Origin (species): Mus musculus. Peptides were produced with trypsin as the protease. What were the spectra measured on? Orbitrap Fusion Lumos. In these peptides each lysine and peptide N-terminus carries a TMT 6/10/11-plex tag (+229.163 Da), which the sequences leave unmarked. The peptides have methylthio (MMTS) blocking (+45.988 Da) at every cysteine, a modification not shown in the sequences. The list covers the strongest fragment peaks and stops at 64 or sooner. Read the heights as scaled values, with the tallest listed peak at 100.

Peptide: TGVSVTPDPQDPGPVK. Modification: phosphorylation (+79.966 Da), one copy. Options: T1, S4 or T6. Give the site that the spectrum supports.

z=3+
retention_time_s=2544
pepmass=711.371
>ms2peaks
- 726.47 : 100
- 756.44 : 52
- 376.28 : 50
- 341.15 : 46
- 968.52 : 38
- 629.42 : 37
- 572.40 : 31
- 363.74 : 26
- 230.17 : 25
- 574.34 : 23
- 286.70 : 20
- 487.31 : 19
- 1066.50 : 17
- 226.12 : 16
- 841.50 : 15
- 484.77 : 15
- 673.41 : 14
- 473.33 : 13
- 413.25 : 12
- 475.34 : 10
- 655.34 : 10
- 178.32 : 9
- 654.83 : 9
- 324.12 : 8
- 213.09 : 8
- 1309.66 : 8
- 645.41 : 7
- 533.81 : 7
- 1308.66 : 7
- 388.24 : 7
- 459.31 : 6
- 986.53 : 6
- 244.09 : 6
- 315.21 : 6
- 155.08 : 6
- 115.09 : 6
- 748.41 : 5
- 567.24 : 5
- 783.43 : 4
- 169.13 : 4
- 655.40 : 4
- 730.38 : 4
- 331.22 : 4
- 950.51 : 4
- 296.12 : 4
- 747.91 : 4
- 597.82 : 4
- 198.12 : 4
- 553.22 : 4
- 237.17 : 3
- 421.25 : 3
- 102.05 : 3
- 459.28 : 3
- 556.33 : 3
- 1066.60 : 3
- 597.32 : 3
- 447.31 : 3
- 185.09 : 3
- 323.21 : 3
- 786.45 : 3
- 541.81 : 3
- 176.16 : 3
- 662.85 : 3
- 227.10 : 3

Placement on T6 fits b4+ at 574.34 and b5+ at 673.41; placement on S4 does not. The assignment to T6 agrees with b3+ at 487.31, b4+ at 574.34 and b5+ at 673.41, while the assignment to T1 does not. The site is T6, that is, TGVSVT[Phospho]PDPQDPGPVK.

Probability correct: 99%
Ion assignments:
155.08  int PG
185.09  int PD-CO
198.12  int PQ-CO
213.09  int PD
226.12  int PQ
230.17  cleaved tag
244.09  int QD
286.70  y3++
315.21  y4++
331.22  b1+
341.15  int DPQ
363.74  y5++
376.28  y1+
388.24  b2+
421.25  y6++
459.31  a3+
475.34  y2+
487.31  b3+
533.81  y8++
553.22  int PDPQD
556.33  b4-H2O+
572.40  y3+
574.34  b4+
629.42  y4+
645.41  a5+
655.40  b5-H2O+
673.41  b5+
726.47  y5+
756.44  b6-H3PO4+
841.50  y6+
968.52  b8-H3PO4+
1066.50  b8+
1066.60  y8+
1308.66  b11-H3PO4+
1309.66  b11-H3PO4+ 13C